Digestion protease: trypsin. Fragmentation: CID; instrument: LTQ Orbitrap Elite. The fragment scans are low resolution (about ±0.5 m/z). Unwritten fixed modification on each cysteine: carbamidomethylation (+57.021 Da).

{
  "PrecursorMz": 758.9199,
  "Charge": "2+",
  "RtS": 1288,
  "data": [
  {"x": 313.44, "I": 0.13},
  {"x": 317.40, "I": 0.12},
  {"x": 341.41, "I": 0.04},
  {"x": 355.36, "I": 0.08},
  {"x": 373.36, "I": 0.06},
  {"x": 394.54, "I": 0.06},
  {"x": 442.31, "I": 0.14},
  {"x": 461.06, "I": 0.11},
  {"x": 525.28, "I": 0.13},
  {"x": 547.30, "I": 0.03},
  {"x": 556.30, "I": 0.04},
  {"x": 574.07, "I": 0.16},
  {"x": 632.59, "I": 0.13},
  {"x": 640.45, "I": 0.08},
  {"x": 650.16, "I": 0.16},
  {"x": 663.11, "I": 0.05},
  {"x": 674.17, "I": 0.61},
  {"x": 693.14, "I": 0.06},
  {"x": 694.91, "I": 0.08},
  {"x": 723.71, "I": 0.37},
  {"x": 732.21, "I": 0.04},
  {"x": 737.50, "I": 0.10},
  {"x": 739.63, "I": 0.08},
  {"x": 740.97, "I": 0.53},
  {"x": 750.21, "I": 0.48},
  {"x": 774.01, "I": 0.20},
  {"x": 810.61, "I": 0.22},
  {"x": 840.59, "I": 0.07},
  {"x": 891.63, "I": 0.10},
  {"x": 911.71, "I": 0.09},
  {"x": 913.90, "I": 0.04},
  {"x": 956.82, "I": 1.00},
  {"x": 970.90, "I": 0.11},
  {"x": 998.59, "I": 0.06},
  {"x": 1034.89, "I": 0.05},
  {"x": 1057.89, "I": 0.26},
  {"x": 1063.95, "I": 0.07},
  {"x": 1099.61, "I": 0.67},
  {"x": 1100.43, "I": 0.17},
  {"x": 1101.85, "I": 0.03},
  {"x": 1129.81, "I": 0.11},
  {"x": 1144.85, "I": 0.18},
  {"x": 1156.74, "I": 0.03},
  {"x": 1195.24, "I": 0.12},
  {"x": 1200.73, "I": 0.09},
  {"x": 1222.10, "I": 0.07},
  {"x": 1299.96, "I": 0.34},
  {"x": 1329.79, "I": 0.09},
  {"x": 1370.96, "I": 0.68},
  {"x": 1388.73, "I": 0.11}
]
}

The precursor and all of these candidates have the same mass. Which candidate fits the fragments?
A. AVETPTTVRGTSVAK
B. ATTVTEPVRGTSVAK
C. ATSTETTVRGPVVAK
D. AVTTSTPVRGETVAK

The answer is AVTTSTPVRGETVAK, option D. Ion types: b and y; matched: 7 for A, 8 for B, 8 for C and 15 for D.

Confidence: near certain, 99%
Peak annotations: 317.40 [y3] | 355.36 [b4-H2O] | 373.36 [b4] | 442.31 [b5-H2O] | 640.45 [b7-H2O] | 674.17 [y13^2+] | 723.71 [y14^2+] | 739.63 [b8-H2O] | 750.21 [parent-H2O^2+] | 913.90 [b9] | 956.82 [y9] | 970.90 [b10] | 1057.89 [y10] | 1099.61 [b11] | 1100.43 [b11 13C] | 1144.85 [y11] | 1200.73 [b12] | 1299.96 [b13] | 1370.96 [b14]